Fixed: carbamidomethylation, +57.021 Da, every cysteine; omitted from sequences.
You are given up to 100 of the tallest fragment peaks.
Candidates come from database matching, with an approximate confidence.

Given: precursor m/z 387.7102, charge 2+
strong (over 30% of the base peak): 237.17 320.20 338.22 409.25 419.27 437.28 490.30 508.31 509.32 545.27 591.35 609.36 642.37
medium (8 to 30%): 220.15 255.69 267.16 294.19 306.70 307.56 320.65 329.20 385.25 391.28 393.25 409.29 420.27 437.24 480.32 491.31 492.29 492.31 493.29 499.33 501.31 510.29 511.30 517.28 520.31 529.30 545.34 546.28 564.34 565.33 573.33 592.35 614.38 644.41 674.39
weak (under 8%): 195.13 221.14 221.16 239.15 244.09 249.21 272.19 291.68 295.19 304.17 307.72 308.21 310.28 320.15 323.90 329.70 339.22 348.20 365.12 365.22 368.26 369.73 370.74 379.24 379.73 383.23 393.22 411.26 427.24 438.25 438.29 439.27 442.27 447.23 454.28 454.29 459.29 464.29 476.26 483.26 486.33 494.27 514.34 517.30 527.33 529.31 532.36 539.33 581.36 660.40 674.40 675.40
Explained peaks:
y(2)+ +TF 267.16
y(4)+ +VA 437.28
b(2)+ +VH 237.17
b(5)+ +TVA 508.31
b(6)+ +T 609.36
y(5)-H2O+ 520.31
b(3)-H2O+ 320.20
b(4)-H2O+ 419.27
b(5)-H2O+ 490.30
b(6)-H2O+ 591.35
a(3)+ 310.28
y(3)+ or b(3)+ 338.22
b(4)-H2O+ 13C 420.27
y(4)+ 13C 438.25
b(5)+ 13C 509.32
Peptide: VHTVATF
Assignment confidence: fair
Lower-ranked matches: HVVTATF, speculative
More than one sequence is compatible with the scan.
Measured neutral mass: 773.406 Da

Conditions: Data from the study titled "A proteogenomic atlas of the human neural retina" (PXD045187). Derived from Homo sapiens. Conditions of this sample: material: neural retina; clinical group: healthy (no visual impairment). Enzyme used for proteolysis: chymotrypsin. The peptides were measured on timsTOF Pro 2. Fragment m/z values are accurate only to about 0.5.